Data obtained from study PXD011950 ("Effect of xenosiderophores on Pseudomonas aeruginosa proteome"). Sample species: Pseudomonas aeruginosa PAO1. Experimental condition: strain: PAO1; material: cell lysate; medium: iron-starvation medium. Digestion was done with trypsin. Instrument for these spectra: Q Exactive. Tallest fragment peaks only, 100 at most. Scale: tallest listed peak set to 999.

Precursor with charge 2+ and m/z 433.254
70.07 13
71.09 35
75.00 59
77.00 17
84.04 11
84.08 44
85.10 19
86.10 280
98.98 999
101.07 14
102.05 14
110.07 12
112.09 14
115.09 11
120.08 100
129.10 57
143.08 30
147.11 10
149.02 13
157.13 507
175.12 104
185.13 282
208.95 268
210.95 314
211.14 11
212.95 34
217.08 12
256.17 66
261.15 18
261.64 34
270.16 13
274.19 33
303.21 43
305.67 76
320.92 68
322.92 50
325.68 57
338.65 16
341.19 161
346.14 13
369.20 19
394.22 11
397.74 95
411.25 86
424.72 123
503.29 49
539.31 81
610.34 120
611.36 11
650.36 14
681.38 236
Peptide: ALAAQHVR [99%]
PTMs: none
Molecular formula: C37H64N14O10
Calculated monoisotopic mass: 864.4930 Da
Matched intensity: 48%
Protein's organism: Pseudomonas aeruginosa
Observed mass: 864.493 Da
Ions assigned: immonium Q-NH3 = 84.04; immonium L/I = 86.10; immonium Q = 101.07; immonium H = 110.07; immonium R-NH3 = 112.09; int. AA-CO = 115.09; int. AA = 143.08; a2 = 157.13; y1 = 175.12; b2 = 185.13; b3 = 256.17; y4-NH3 2+ = 261.64; y4 2+ = 270.16; y2 = 274.19; y5 2+ = 305.67; y6 2+ = 341.19; y3-NH3 = 394.22; y7 2+ = 397.74; y3 = 411.25; y4 = 539.31; y5 = 610.34; y6 = 681.38